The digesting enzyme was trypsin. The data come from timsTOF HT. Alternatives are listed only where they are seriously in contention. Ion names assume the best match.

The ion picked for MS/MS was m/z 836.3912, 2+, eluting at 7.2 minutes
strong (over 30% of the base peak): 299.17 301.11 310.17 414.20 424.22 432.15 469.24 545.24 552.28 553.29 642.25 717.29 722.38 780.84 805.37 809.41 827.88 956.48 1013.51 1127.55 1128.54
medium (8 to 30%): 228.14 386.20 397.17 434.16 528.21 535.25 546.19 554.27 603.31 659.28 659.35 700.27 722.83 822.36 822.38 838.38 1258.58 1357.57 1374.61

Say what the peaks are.
y2 310.17; y3 424.22; y4 552.28; y6 722.38; y7 809.41; y8 956.48; y9 1013.51; y10 1127.55; y11 1258.58; y13++ 722.83; b2 228.14; b3 299.17; b4 414.20; b5 545.24; b6 659.28; y4-NH3 535.25; b4-NH3 397.17; b5-NH3 528.21; b6-NH3 642.25; a4 386.20; p-NH3++ 827.88; NAD internal 301.11; NADM internal 432.15

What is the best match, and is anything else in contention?
1. INADMNGFSGIQNYK	confident, 99%

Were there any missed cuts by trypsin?
No.

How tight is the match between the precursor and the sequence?
The m/z should be 836.3934 in theory, so the error is -2.6 ppm.

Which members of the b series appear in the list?
b2, b3, b4, b5 and b6.

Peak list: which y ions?
y2, y3, y4, y6, y7, y8, y9, y10, y11 and y13.